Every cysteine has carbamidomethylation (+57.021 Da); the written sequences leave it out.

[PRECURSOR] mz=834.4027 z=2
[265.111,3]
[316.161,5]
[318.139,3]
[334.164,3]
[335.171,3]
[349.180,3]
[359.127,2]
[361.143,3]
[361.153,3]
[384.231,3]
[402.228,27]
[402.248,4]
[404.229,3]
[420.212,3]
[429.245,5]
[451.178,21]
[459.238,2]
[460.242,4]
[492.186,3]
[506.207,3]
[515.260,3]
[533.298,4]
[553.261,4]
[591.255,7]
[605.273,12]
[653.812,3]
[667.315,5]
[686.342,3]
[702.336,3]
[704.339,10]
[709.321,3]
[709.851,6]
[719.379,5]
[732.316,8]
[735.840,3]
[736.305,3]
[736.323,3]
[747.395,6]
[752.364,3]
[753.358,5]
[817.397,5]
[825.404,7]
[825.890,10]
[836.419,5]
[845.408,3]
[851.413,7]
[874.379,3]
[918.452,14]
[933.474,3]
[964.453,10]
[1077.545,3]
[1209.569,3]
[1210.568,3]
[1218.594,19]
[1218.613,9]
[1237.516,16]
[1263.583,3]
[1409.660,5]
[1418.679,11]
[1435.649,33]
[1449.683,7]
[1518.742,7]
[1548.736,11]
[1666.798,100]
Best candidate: VVTCMIFKDDPEIT (99%)
Modified residues: only the fixed ones; Formula: C73H118N16O24S2; Theoretical neutral mass: 1666.7946 Da; Backbone bonds with an ion: 7 of 13; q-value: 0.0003; Precursor neutral mass: 1666.791 Da; Termini: one end was not made by the enzyme
Annotation:
361.153 → int. VTC
459.238 → y4
506.207 → int. TCMI
591.255 → b5
653.812 → b11 2+
686.342 → b6-H2O
704.339 → b6
709.321 → b12-H2O 2+
817.397 → y7
825.404 → precursor-H2O 2+
825.890 → precursor-NH3 2+
851.413 → b7
964.453 → y8
1077.545 → y9
1209.569 → b10
1210.568 → b10 13C
1435.649 → b12
1548.736 → b13

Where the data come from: Digestion was done with trypsin.